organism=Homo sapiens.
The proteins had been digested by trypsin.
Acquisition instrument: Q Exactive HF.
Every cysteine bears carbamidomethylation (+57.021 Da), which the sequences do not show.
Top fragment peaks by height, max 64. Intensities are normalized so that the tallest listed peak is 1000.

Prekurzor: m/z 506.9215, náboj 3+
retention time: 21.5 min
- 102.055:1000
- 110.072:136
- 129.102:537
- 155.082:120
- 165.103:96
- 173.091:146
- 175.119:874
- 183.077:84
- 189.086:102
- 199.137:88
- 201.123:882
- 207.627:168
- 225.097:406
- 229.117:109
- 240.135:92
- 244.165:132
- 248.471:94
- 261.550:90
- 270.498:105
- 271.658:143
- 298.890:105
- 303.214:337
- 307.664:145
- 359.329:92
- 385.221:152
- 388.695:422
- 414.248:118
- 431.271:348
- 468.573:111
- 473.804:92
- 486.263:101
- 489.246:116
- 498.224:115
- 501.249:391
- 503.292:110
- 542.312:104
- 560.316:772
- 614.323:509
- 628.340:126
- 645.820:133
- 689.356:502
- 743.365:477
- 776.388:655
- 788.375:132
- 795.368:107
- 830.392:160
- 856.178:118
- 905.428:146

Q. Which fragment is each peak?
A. 102.055 [immonium E], 201.123 [a2], 175.119 [y1], 560.316 [y4], 776.388 [y6], 614.323 [b5], 689.356 [y5], 743.365 [b6], 388.695 [y6^2], 501.249 [precursor-17^3], 431.271 [y3], 303.214 [y2], 207.627 [y3-17^2], 830.392 [b7], 385.221 [b3], 905.428 [y7], 307.664 [b5^2], 271.658 [y4-18^2], 645.820 [y10^2], 414.248 [y3-17], 229.117 [b2], 486.263 [b4]

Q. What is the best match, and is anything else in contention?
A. DLRTQESEEQKR (confidence 99%)

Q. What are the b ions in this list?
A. b2, b3, b4, b5, b6 and b7.